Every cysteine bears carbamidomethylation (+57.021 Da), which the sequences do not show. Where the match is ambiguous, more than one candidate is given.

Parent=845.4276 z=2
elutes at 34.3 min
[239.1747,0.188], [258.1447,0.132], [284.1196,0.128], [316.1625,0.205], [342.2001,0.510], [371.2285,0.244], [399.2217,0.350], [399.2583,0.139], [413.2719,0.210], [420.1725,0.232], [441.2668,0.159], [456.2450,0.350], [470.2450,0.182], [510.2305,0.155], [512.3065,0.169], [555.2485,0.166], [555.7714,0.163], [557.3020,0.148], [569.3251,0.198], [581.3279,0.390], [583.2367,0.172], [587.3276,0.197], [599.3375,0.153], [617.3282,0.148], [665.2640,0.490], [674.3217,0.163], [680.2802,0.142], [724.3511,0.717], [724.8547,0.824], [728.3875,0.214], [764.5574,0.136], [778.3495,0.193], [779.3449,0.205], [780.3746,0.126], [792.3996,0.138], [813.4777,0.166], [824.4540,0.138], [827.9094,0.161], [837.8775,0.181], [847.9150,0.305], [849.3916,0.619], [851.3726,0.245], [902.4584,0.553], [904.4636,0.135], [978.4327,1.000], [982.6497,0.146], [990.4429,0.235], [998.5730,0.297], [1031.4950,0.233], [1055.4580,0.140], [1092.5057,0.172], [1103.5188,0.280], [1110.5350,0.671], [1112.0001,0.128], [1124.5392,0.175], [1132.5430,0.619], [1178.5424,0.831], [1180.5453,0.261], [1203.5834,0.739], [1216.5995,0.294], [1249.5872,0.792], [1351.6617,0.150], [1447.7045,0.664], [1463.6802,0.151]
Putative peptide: ILDVASLEALNECSR - almost certain, 99%
Calculated monoisotopic mass: 1688.8403 Da | Error: +0.2 ppm | Matched intensity: 34% | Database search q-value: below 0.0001 | From protein: Stalled ribosome sensor GCN1 (Gcn1, E9PVA8) | Protein positions: 2635-2649 | Taxon: Mus musculus | Precursor neutral mass: 1688.841 Da
Fragment annotation: {"y5": 665.2640, "y6": 778.3495, "y7": 849.3916, "y8": 978.4327, "y10": 1178.5424, "y11": 1249.5872, "y13": 1463.6802, "b3": 342.2001, "b4": 441.2668, "b5": 512.3065, "b6": 599.3375, "y14-NH3^2+": 780.3746, "b6-H2O": 581.3279, "a4": 413.2719, "int. VAS": 258.1447, "int. VASL": 371.2285, "int. LDVA": 399.2217}
Apparently also in the isolation window: LQPFATEADVEEALR [z=2] - y5 617.3282, y8 902.4584, y9 1031.4950, y10 1132.5430, y11 1203.5834, y13 1447.7045

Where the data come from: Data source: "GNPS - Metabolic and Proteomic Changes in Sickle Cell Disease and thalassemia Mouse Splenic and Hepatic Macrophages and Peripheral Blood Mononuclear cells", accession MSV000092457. The specimen is from Mus musculus. Conditions of this sample: material: spleen macrophages; health: beta-thalassemia; genotype: Hbbth3/+ (heterozygous beta1/beta2 globin deletion). Cleavage enzyme: trypsin. Instrument | timsTOF Pro 2.